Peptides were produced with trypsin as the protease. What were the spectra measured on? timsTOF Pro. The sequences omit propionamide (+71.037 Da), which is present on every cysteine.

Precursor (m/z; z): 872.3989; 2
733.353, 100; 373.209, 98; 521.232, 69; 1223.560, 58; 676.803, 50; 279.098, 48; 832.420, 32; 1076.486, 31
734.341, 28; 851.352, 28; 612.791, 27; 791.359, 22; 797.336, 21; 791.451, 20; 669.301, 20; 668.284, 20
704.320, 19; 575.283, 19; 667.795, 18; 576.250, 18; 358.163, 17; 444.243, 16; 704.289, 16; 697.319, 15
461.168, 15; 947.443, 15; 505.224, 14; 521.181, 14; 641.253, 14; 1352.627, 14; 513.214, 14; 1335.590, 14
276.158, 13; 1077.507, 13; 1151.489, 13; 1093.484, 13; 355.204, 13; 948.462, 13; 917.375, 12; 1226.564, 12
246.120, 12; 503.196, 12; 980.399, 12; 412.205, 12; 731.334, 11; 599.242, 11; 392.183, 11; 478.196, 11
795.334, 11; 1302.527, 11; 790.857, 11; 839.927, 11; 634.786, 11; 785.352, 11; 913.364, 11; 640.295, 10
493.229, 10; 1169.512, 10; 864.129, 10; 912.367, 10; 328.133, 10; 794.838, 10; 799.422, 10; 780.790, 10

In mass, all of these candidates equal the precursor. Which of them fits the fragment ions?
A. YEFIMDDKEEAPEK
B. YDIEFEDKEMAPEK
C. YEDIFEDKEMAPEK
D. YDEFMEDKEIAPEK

Candidate B. Tally of matched b and y ions: 4 for A, 20 for B, 15 for C and 6 for D.

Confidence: very high
Marked peaks: 276.158 y2; 279.098 b2; 355.204 y3-H2O; 358.163 internal DIE; 373.209 y3; 392.183 b3; 444.243 y4; 493.229 a4; 521.232 b4; 575.283 y5; 576.250 b9-H2O^2; 640.295 a5; 667.795 y11-H2O^2; 668.284 b5; 676.803 y11^2; 704.320 y6; 733.353 y12^2; 790.857 y13^2; 797.336 b6; 832.420 y7; 912.367 b7; 913.364 b7 iso1; 947.443 y8; 1076.486 y9; 1151.489 b9-H2O; 1169.512 b9; 1223.560 y10; 1335.590 y11-NH3; 1352.627 y11